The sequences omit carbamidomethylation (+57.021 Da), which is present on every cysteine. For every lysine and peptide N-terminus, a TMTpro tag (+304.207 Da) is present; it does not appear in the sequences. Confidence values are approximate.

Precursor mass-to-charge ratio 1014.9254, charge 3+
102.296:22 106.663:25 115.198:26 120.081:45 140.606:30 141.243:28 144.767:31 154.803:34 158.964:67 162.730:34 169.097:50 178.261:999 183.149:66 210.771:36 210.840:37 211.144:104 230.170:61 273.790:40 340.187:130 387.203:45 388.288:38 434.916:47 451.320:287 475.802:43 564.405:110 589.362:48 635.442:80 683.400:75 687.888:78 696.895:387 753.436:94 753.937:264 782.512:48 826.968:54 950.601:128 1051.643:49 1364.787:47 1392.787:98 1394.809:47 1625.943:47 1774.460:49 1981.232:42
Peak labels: 451.32: y1 +K; 564.41: y2 +I; 635.44: y3 +A; 782.51: y4 +F; 950.60: y6 +PA; 475.80: y6++; 1051.64: y7 +T; 1392.79: b9; 696.90: b9++; 753.44: b10++ +I; 826.97: b11++ +F; 687.89: b9-H2O++; 1364.79: a9; 340.19: int. PLE; 387.20: int. PAFA; 120.08: immonium F
Candidate: VRELFVQSEIFPLETPAFAIK
Chance of being right: 90%
Calculated monoisotopic mass: 3041.7451 Da
Explained intensity: 42%
Bond coverage: 9 of 20
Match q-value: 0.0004
From protein: GMP synthase [glutamine-hydrolyzing] (Gmps, Q3THK7)
Observed mass: 3041.754 Da
Residues the ladder does not order: V1-E9, P12-E14, P16-A17

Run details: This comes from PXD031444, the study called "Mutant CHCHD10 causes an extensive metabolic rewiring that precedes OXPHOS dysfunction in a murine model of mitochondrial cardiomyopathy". Sample species: Mus musculus. Sample conditions: material: heart. The peptides result from digestion with trypsin. MS2 spectra: HCD, acquired on Orbitrap Fusion Lumos.